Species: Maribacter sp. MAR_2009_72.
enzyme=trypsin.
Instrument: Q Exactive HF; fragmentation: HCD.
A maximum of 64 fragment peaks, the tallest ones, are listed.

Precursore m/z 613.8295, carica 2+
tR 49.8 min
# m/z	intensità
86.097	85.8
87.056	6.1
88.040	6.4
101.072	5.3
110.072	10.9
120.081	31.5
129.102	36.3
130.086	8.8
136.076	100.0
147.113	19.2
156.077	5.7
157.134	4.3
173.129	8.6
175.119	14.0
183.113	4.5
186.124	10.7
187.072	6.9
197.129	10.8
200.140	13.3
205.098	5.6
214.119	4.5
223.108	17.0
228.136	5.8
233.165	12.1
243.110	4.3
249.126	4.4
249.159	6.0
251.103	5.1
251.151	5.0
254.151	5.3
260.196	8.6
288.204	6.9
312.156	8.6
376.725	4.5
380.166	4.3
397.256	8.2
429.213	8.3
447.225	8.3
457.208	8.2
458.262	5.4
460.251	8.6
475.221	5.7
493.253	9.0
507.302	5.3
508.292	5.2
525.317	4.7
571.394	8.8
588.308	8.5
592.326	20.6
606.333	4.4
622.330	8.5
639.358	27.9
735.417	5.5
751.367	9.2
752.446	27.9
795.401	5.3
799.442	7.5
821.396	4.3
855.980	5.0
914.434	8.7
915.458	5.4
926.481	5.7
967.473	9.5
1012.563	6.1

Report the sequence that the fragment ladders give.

The precursor ion at m/z 613.8295 carries charge 2+, so its neutral mass is 1225.644 Da.

Reading the y ions from the C-terminus, with water plus a proton (19.018) as the start:
y1 147.113: +128.095 = K
y2 260.196: +113.083 = L/I
y3 397.256: +137.060 = H
y4 525.317: +128.061 = Q
y5 639.358: +114.041 = N
y6 752.446: +113.088 = L/I
From the last y ion to the whole peptide (MH+): 474.21 = an unassigned stretch

b ions read from the N-terminal end; the starting point is a proton (1.007):
b(n) 312.156: +311.149 = an unassigned stretch
b(n) 475.221: +163.065 = Y
b(n) 588.308: +113.087 = L/I
b(n) 967.473: +379.165 = an unassigned stretch
Difference between MH+ less water and the last b ion: 241.17 = a gap that could be K + L/I

These singly charged ions give only part of the sequence: [311.149]YLNQHLK. L = Leu or Ile.

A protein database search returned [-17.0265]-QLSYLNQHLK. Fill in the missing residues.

The gap of 311.149 is [-17.0265]-QLS, calculated 311.148.
Peptide mass: 1225.646 Da (calculated).

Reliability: almost certain, 99%
Peak labels:
y1: 147.113
y2: 260.196
y3: 397.256
y4: 525.317
y5: 639.358
y6: 752.446
y6 2+: 376.725
y7 2+: 458.262
b3: 312.156
b4: 475.221
b5: 588.308
b8: 967.473
y1-H2O: 129.102
y1-NH3: 130.086
y4-H2O: 507.302
y4-NH3: 508.292
y5-NH3: 622.330
y6-NH3: 735.417
y8-NH3 2+: 493.253
b4-H2O: 457.208
a2: 197.129
a4: 447.225
LN-CO internal: 200.140
SY-CO internal: 223.108
LN internal: 228.136
NQ internal: 243.110
SY internal: 251.103
HL internal: 251.151
NQH internal: 380.166
L/I immonium: 86.097
N immonium: 87.056
Q immonium: 101.072
H immonium: 110.072
Y immonium: 136.076